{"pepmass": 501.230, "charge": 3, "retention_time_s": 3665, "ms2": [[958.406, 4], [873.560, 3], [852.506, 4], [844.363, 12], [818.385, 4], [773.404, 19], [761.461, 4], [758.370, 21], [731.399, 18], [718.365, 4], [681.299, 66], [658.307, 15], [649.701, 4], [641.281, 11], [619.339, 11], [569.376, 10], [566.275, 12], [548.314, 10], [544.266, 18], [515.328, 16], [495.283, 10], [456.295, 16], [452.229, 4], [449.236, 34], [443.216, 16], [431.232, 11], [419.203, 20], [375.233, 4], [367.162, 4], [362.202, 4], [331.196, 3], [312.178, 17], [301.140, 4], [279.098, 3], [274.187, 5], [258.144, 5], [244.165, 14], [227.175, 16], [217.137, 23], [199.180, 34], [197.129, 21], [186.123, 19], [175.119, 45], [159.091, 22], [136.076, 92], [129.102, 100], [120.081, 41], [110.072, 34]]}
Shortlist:
#1 RFDFDYNTMHR (confidence 90%)
Chemical formula: C66H92N20O19S; Calculated monoisotopic mass: 1500.6568 Da; Explained intensity: 46%; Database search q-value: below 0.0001; Protein match: Ubiquitin carboxyl-terminal hydrolase 47 (CELE_T05H10.1, Q22240); Neutral mass: 1500.668 Da; Order taken from the database: R1-D3
Marked peaks: y1+ 175.119, y2+ 312.178, y3+ 443.216, y4+ 544.266, y5+ 658.307, b3+ 419.203, b4+ 566.275, b5+ 681.299, b6+ 844.363, b7+ 958.406, y5-NH3+ 641.281, internal DY 279.098, immonium H 110.072, immonium F 120.081, immonium Y 136.076

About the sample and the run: The sample is from Caenorhabditis elegans. Sample details: material: whole worms; extract: tryptic digest of worm lysate. The enzyme used for digestion was trypsin. Instrument | Q Exactive.